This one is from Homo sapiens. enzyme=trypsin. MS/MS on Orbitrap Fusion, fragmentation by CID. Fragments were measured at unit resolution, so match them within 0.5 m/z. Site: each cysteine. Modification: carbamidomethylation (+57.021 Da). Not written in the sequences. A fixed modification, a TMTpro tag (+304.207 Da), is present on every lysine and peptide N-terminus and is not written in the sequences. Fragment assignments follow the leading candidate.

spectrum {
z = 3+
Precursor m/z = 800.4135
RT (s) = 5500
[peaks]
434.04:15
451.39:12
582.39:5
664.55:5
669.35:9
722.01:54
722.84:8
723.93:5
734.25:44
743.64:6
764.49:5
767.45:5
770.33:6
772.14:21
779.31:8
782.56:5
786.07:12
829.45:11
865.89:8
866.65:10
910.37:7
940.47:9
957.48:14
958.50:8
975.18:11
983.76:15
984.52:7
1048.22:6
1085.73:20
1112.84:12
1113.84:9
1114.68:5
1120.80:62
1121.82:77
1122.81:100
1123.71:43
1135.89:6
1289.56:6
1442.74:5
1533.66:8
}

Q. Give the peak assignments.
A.
y1	451.39
y2	582.39
y3	669.35
y4	829.45
y5	957.48
y8	1289.56
y10	1533.66
y10²⁺	767.45
y11²⁺	983.76
b2	866.65
b2²⁺	434.04
b6²⁺	664.55
b7	1442.74
b7²⁺	722.01
b8²⁺	786.07
b9²⁺	865.89
b11²⁺	975.18
y5-NH3	940.47
y5 M+1	958.50

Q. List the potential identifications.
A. EKPFGCDQCSMK, firm

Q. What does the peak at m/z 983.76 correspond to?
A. The ion at m/z 983.76 is y11²⁺, corresponding to the last 11 residues (KPFGCDQCSMK), charge 2+.

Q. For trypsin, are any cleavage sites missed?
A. None were missed.

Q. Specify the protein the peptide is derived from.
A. Zinc finger protein 281 (ZNF281, Q9Y2X9), residues 314 to 325.

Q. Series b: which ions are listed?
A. b2, b6, b7, b8, b9 and b11.